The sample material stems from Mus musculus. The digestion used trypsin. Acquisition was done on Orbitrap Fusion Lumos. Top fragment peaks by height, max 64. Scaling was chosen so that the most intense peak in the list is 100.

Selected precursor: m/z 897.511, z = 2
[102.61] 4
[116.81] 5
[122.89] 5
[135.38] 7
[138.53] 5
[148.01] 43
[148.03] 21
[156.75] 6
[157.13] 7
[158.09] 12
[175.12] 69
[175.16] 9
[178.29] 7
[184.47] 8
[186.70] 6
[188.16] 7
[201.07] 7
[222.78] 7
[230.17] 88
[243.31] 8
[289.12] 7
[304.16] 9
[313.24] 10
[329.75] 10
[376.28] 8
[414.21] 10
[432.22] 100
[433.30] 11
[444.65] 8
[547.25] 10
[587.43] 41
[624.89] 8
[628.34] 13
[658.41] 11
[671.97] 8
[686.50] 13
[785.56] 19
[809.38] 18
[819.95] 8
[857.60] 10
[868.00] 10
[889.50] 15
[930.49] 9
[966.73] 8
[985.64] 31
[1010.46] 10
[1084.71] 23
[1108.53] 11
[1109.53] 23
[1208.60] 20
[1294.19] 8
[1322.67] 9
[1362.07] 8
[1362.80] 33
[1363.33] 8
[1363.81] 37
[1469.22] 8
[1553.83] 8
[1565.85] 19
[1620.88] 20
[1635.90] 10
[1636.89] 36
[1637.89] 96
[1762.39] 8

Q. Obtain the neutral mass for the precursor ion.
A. Computed: 1793.007 Da. Method: (m/z − 1.00728) × 2.

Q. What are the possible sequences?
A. (+229.16)-K(+229.16)VVAEVYDQER - high

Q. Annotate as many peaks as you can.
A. 158.09: y1-17; 175.12: y1; 230.17: whole tag; 304.16: y2; 414.21: y3-18; 432.22: y3; 547.25: y4; 587.43: b1; 686.50: b2; 785.56: b3; 809.38: y6; 985.64: b5; 1084.71: b6; 1108.53: y9; 1362.80: b8; 1363.81: b8 13C

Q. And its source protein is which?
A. Poly(U)-binding-splicing factor PUF60 (Puf60, Q3UEB3), residues 546 to 556.

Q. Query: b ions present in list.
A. b1, b2, b3, b5, b6 and b8.

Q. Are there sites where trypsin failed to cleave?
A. 1 altogether: after K1.